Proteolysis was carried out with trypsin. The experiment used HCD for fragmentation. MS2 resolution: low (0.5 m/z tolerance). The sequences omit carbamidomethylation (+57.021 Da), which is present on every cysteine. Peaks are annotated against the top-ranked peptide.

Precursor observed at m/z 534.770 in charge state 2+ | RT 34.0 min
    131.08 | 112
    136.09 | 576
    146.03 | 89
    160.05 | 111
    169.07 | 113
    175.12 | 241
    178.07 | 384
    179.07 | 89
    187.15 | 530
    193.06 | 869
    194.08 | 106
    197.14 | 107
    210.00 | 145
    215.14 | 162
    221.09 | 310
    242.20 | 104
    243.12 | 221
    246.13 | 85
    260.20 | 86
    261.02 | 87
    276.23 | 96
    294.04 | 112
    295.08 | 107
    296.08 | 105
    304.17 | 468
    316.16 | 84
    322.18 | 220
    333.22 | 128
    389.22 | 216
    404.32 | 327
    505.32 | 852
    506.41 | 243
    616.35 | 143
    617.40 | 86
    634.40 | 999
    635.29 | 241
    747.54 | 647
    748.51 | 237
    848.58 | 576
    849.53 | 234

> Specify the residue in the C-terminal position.
Arginine, symbol R.

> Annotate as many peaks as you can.
y_1+ at 175.12, y_2+ at 246.13, y_3+ at 333.22, y_4+ at 404.32, y_5+ at 505.32, y_6+ at 634.40, y_7+ at 747.54, y_8+ at 848.58, b_2+ at 221.09, b_3+ at 322.18, y_3-NH3+ at 316.16, y_6-H2O+ at 616.35, b_3-H2O+ at 304.17, a_2+ at 193.06, immonium Y at 136.09, y_6+ isotope at 635.29, y_7+ isotope at 748.51, y_8+ isotope at 849.53

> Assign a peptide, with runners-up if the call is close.
GYTLETASAR
Probability correct: 0.99

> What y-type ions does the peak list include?
y1, y2, y3, y4, y5, y6, y7 and y8.

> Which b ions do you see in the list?
b2 and b3.

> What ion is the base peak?
The peak at m/z 634.40 is assigned to y_6+, which represents the last 6 residues (ETASAR), charge 1+.